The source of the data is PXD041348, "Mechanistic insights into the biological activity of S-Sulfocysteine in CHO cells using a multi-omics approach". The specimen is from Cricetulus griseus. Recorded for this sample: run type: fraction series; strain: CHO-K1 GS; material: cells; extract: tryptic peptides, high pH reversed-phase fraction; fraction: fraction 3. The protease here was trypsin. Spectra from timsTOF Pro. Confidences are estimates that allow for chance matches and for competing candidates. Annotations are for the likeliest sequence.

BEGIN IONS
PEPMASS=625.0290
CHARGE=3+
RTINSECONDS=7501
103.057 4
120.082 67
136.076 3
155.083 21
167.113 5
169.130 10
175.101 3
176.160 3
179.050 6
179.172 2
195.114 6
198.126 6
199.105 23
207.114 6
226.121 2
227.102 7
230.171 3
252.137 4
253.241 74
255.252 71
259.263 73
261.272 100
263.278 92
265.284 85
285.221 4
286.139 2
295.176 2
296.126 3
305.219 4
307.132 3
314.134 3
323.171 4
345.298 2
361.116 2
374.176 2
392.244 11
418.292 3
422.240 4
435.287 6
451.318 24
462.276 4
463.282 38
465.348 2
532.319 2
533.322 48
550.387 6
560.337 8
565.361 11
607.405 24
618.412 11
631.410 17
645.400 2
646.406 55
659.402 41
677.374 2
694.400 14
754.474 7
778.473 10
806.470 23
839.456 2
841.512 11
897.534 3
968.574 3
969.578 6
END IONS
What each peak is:
m/z 120.082: imm(F)
m/z 314.134: int PES
m/z 392.244: b1
m/z 435.287: a2
m/z 451.318: y1
m/z 463.282: b2
m/z 550.387: y2
m/z 560.337: b3
m/z 607.405: y3
m/z 631.410: a4
m/z 659.402: b4
m/z 754.474: y4
m/z 778.473: a5
m/z 806.470: b5
m/z 841.512: y5
Sequence: (tmtpro)-SAPVFPESFGVK(tmtpro)
Estimated confidence: almost certain, 99%
Molecular formula: C76[13C]14H139N15[15N]4O23; Monoisotopic mass: 1872.0642 Da; Intensity explained: 27%; Cleavages seen: 10 of 11; Neutral mass: 1872.065 Da
Probably co-isolated: (tmtpro)-IDIPPGAVLENK(tmtpro), 3+, precursor 625.38. Ions: b2 533.322, y2 565.361, b3 646.406, y3 694.400, b6 897.534, b7 968.574